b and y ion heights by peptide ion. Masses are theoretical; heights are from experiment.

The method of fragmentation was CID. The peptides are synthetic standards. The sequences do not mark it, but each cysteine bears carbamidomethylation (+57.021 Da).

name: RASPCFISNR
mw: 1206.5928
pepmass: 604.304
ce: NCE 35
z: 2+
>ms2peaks
1051.499 / 75 <y9>
1033.488 / 67 <b9>
980.462 / 44 <y8>
919.445 / 26 <b8>
893.430 / 46 <y7>
832.413 / 100 <b7>
796.377 / 7 <y6>
719.329 / 46 <b6>
636.346 / 17 <y5>
572.261 / 51 <b5>
526.253 / 5 <y9(2+)>
517.248 / 4 <b9(2+)>
490.735 / 7 <y8(2+)>
489.278 / 12 <y4>
460.226 / 4 <b8(2+)>
447.219 / 11 <y7(2+)>
416.710 / 2 <b7(2+)>
412.230 / 2 <b4>
398.692 / 1 <y6(2+)>
376.194 / 11 <y3>
360.168 / 3 <b6(2+)>
315.178 / 14 <b3>
289.162 / 4 <y2>
228.146 / 5 <b2>
175.119 / 9 <y1>
$$$$

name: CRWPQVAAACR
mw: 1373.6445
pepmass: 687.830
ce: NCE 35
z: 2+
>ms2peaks
1200.540 / 15 <b10>
1058.520 / 55 <y9>
1040.509 / 22 <b9>
969.472 / 15 <b8>
898.435 / 15 <b7>
872.441 / 100 <y8>
827.398 / 13 <b6>
775.388 / 6 <y7>
728.330 / 8 <b5>
647.329 / 23 <y6>
607.814 / 6 <y10(2+)>
600.271 / 5 <b4>
548.261 / 22 <y5>
529.764 / 6 <y9(2+)>
520.758 / 3 <b9(2+)>
503.218 / 10 <b3>
485.240 / 6 <b8(2+)>
477.224 / 8 <y4>
449.721 / 3 <b7(2+)>
436.724 / 4 <y8(2+)>
414.203 / 4 <b6(2+)>
406.187 / 7 <y3>
388.198 / 2 <y7(2+)>
364.668 / 3 <b5(2+)>
335.150 / 3 <y2>
317.139 / 22 <b2>
$$$$

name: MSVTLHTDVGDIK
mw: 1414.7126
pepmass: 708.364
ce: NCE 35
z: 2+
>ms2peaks
1284.679 / 3 <y12>
1269.614 / 18 <b12>
1197.647 / 3 <y11>
1156.530 / 92 <b11>
1098.579 / 25 <y10>
1041.503 / 3 <b10>
997.531 / 26 <y9>
984.482 / 13 <b9>
885.413 / 61 <b8>
884.447 / 100 <y8>
770.387 / 8 <b7>
747.388 / 43 <y7>
669.339 / 18 <b6>
646.341 / 14 <y6>
642.843 / 14 <y12(2+)>
635.311 / 1 <b12(2+)>
599.327 / 25 <y11(2+)>
578.769 / 3 <b11(2+)>
549.793 / 20 <y10(2+)>
532.280 / 10 <b5>
531.314 / 48 <y5>
499.269 / 5 <y9(2+)>
442.727 / 7 <y8(2+)>
432.245 / 7 <y4>
419.196 / 4 <b4>
385.697 / 1 <b7(2+)>
375.224 / 3 <y3>
318.148 / 1 <b3>
260.197 / 32 <y2>
219.080 / 1 <b2>
$$$$

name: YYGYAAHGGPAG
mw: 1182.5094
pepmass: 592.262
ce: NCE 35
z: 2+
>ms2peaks
1020.453 / 4 <y11>
940.395 / 9 <b9>
857.390 / 100 <y10>
826.352 / 5 <b7>
800.369 / 9 <y9>
689.293 / 4 <b6>
637.305 / 24 <y8>
618.256 / 5 <b5>
566.268 / 13 <y7>
554.746 / 34 <b11(2+)>
547.219 / 8 <b4>
519.227 / 19 <b10(2+)>
510.730 / 6 <y11(2+)>
495.231 / 7 <y6>
429.199 / 2 <y10(2+)>
384.155 / 10 <b3>
358.172 / 2 <y5>
327.134 / 20 <b2>
244.129 / 3 <y3>
$$$$

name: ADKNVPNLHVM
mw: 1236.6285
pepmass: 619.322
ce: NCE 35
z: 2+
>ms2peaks
1088.585 / 3 <b10>
989.516 / 6 <b9>
923.477 / 20 <y8>
852.457 / 9 <b8>
809.434 / 12 <y7>
739.373 / 3 <b7>
710.365 / 100 <y6>
613.313 / 2 <y5>
583.803 / 8 <y10(2+)>
544.796 / 72 <b10(2+)>
528.278 / 62 <b5>
526.289 / 33 <y9(2+)>
499.270 / 4 <y4>
495.262 / 38 <b9(2+)>
462.242 / 5 <y8(2+)>
429.209 / 9 <b4>
426.732 / 8 <b8(2+)>
405.221 / 2 <y7(2+)>
386.186 / 11 <y3>
370.190 / 1 <b7(2+)>
315.166 / 4 <b3>
313.169 / 5 <b6(2+)>
249.127 / 3 <y2>
$$$$

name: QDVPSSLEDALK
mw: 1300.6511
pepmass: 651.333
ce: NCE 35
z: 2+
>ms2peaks
1155.553 / 4 <b11>
1058.573 / 9 <y10>
1042.469 / 2 <b10>
959.504 / 96 <y9>
862.452 / 6 <y8>
775.420 / 9 <y7>
688.388 / 9 <y6>
614.278 / 19 <b6>
575.304 / 9 <y5>
529.790 / 9 <y10(2+)>
480.256 / 100 <y9(2+)>
446.261 / 4 <y4>
343.161 / 30 <b3>
244.093 / 9 <b2>
$$$$

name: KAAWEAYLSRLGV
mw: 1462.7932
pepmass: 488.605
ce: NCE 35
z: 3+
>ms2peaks
933.483 / 2 <b8>
878.509 / 1 <y8>
820.399 / 41 <b7>
807.472 / 13 <y7>
673.864 / 36 <b12(2+)>
668.356 / 2 <y12(2+)>
657.336 / 49 <b6>
645.354 / 49 <b11(2+)>
644.409 / 52 <y6>
597.319 / 1 <y10(2+)>
588.812 / 37 <b10(2+)>
586.298 / 16 <b5>
531.325 / 100 <y5>
510.761 / 10 <b9(2+)>
467.245 / 45 <b8(2+)>
457.256 / 5 <b4>
444.293 / 18 <y4>
439.758 / 6 <y8(2+)>
410.703 / 36 <b7(2+)>
404.240 / 26 <y7(2+)>
329.171 / 16 <b6(2+)>
322.708 / 29 <y6(2+)>
293.653 / 2 <b5(2+)>
288.192 / 12 <y3>
271.176 / 2 <b3>
266.166 / 3 <y5(2+)>
175.108 / 5 <y2>
$$$$

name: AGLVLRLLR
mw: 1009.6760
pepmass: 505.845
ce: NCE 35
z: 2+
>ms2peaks
836.572 / 100 <b8>
769.541 / 3 <y6>
723.488 / 20 <b7>
670.472 / 8 <y5>
610.404 / 31 <b6>
557.388 / 4 <y4>
470.327 / 10 <y8(2+)>
454.302 / 4 <b5>
441.816 / 11 <y7(2+)>
401.287 / 26 <y3>
385.274 / 10 <y6(2+)>
362.247 / 1 <b7(2+)>
341.218 / 12 <b4>
335.740 / 4 <y5(2+)>
288.203 / 9 <y2>
242.150 / 34 <b3>
175.119 / 45 <y1>
$$$$

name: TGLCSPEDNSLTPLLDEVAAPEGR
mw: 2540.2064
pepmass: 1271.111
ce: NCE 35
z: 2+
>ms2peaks
1941.911 / 20 <b18>
1925.945 / 4 <y18>
1842.843 / 8 <b17>
1796.902 / 8 <y17>
1713.800 / 14 <b16>
1681.875 / 29 <y16>
1598.773 / 15 <b15>
1567.833 / 20 <y15>
1485.689 / 12 <b14>
1480.801 / 19 <y14>
1372.605 / 30 <b13>
1367.717 / 100 <y13>
1275.552 / 3 <b12>
1266.669 / 8 <y12>
1220.587 / 1 <y23(2+)>
1192.076 / 4 <y22(2+)>
1174.505 / 21 <b11>
1169.616 / 13 <y11>
1135.534 / 8 <y21(2+)>
1061.420 / 6 <b10>
1056.532 / 37 <y10>
1055.519 / 10 <y20(2+)>
1012.003 / 20 <y19(2+)>
974.388 / 6 <b9>
943.448 / 45 <y9>
860.345 / 13 <b8>
828.421 / 77 <y8>
745.319 / 3 <b7>
740.904 / 2 <y14(2+)>
699.378 / 24 <y7>
600.310 / 37 <y6>
529.273 / 37 <y5>
519.223 / 3 <b5>
458.236 / 74 <y4>
432.191 / 1 <b4>
$$$$